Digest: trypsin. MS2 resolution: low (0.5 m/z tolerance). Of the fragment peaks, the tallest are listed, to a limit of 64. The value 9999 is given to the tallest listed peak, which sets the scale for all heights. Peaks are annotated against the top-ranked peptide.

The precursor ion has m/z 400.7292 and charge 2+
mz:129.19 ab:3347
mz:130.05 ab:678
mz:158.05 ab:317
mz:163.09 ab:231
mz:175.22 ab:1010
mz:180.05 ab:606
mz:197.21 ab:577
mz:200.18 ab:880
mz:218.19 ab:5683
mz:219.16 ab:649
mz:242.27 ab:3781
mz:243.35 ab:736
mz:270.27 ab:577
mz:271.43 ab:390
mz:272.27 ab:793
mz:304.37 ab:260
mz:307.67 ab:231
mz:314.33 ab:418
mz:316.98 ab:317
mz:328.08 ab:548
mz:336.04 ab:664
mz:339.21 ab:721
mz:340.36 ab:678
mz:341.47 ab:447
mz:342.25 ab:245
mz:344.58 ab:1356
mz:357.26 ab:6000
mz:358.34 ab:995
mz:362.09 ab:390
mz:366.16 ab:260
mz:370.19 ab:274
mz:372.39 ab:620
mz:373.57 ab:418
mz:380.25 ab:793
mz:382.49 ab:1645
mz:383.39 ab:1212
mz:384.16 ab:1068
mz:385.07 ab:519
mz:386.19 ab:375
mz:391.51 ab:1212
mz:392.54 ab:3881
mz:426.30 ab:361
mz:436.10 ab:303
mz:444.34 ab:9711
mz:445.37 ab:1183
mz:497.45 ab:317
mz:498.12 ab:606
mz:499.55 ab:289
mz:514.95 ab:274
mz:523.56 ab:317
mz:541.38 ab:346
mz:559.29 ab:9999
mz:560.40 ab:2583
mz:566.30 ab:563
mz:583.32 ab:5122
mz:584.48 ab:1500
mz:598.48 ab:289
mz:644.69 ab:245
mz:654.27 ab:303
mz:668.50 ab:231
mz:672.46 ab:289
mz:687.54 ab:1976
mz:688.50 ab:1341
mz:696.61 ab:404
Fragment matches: 444.34 (y_4), 559.29 (y_5 +D), 672.46 (y_6 +I), 242.27 (b_2 +QI), 129.19 (y_1-18), 357.26 (y_3 or b_3), 445.37 (y_4 iso1), 560.40 (y_5 iso1)
Best hit: QIDSPLK (very high, 98%)
Modified residues: none | Chemical formula: C35H61N9O12 | Theoretical neutral mass: 799.4440 Da | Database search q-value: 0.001 | Order not fixed by the main ion series: S4-K7